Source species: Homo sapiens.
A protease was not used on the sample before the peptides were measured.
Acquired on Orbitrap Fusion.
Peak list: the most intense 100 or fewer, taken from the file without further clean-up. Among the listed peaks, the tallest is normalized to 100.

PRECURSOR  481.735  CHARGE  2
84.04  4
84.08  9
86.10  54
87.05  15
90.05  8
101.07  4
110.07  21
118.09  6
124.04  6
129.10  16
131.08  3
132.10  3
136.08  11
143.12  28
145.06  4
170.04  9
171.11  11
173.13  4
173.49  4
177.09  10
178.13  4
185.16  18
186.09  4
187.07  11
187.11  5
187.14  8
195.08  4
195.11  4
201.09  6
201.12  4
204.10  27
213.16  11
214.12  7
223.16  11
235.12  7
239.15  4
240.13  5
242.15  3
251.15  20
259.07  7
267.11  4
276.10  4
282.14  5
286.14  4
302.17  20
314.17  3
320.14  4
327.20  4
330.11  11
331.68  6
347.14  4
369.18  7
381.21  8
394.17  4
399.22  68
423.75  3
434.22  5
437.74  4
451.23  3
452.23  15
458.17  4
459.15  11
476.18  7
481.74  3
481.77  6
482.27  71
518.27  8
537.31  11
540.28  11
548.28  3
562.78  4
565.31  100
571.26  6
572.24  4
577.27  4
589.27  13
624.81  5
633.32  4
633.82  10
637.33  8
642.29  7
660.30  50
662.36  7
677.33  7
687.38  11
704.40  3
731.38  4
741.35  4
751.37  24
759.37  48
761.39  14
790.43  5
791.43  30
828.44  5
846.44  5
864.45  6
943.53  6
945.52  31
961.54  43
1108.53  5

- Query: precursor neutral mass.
  Applying (m/z − 1.00728) × 2 yields 961.455 Da.

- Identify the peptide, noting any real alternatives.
  QM(+15.99)AEIAVNA, probability 99%

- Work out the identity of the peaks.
  84.04 = imm E-H2O | 86.10 = imm L/I | 87.05 = imm N | 90.05 = y1 | 101.07 = a1 | 186.09 = y2-H2O | 187.07 = y2-NH3 | 204.10 = y2 | 259.07 = b2-NH3 | 276.10 = b2 | 286.14 = y3-NH3 | 314.17 = internal-AEI | 330.11 = b3-NH3 | 347.14 = b3 | 458.17 = b4-H2O | 459.15 = b4-NH3 | 476.18 = b4 | 571.26 = b5-H2O | 572.24 = b5-NH3 | 589.27 = b5 | 642.29 = b6-H2O | 660.30 = b6 | 731.38 = a7 | 741.35 = b7-H2O | 759.37 = b7
Likely co-fragmented peptide: HLSNIPPSV [z=2] - 118.09 = y1 | 251.15 = b2 | 302.17 = y3 | 399.22 = y4 | 452.23 = b4 | 565.31 = b5 | 662.36 = b6 | 846.44 = b8